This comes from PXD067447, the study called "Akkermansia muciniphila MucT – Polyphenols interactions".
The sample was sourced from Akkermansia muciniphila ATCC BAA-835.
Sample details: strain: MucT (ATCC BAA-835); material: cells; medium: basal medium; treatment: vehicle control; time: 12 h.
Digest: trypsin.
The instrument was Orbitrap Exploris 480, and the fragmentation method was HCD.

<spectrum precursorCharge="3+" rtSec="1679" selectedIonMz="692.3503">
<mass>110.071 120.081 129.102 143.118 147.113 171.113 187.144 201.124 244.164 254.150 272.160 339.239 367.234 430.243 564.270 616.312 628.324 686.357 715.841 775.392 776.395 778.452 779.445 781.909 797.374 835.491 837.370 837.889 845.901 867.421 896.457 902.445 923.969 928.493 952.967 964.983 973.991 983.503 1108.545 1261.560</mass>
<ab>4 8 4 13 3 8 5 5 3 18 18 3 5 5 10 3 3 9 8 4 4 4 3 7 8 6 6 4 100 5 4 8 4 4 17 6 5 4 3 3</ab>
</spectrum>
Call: GITLPYAQRENSWEAPSR, probability 0.90
Modified residues: none
Elemental formula: C91H139N27O29
Error: +2.8 ppm
Share of listed intensity explained: 61%
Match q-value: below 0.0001
From protein: Cytochrome B561 (Amuc_2130, B2UPR1)
Residues: 57-74
Protein's organism: Akkermansia muciniphila
What each peak is:
845.901: y14++
254.150: b3-H2O+
272.160: b3+
952.967: y16++
143.118: a2+
171.113: b2+
797.374: y13++
902.445: y15++
715.841: y12++
430.243: y4+
367.234: b4-H2O+
244.164: a3+